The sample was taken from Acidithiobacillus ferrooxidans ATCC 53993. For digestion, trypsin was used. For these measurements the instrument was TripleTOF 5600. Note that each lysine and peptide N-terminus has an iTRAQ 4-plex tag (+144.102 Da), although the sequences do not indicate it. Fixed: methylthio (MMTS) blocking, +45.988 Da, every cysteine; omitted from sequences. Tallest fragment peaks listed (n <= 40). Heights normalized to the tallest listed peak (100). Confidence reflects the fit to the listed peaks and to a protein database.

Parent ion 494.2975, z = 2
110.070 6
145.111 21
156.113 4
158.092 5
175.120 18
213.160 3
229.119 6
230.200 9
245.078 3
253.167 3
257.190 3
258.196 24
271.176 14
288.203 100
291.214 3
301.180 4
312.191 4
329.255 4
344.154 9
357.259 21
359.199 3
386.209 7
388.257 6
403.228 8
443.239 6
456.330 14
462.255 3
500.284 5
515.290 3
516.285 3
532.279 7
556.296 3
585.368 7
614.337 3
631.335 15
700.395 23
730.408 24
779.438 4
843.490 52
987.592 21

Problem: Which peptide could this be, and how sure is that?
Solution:
  LVVEDLR: 0.99

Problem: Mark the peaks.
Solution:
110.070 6 unassigned
145.111 21 whole tag
156.113 4 unassigned
158.092 5 y1-NH3
175.120 18 y1
213.160 3 unassigned
229.119 6 internal-VE
230.200 9 a1
245.078 3 internal-ED
253.167 3 unassigned
257.190 3 unassigned
258.196 24 b1
271.176 14 y2-NH3
288.203 100 y2
291.214 3 unassigned
301.180 4 unassigned
312.191 4 unassigned
329.255 4 unassigned
344.154 9 unassigned
357.259 21 b2
359.199 3 unassigned
386.209 7 y3-NH3
388.257 6 unassigned
403.228 8 y3
443.239 6 unassigned
456.330 14 b3
462.255 3 unassigned
500.284 5 unassigned
515.290 3 unassigned
516.285 3 unassigned
532.279 7 y4
556.296 3 unassigned
585.368 7 b4
614.337 3 unassigned
631.335 15 y5
700.395 23 b5
730.408 24 y6
779.438 4 unassigned
843.490 52 unassigned
987.592 21 precursor

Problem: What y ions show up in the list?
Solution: y1, y2, y3, y4, y5 and y6.

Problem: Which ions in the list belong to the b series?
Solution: b1, b2, b3, b4 and b5.

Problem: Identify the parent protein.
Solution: Transaldolase (tal, A0A2W1K779), residues 78 to 84.

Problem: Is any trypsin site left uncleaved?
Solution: No missed sites.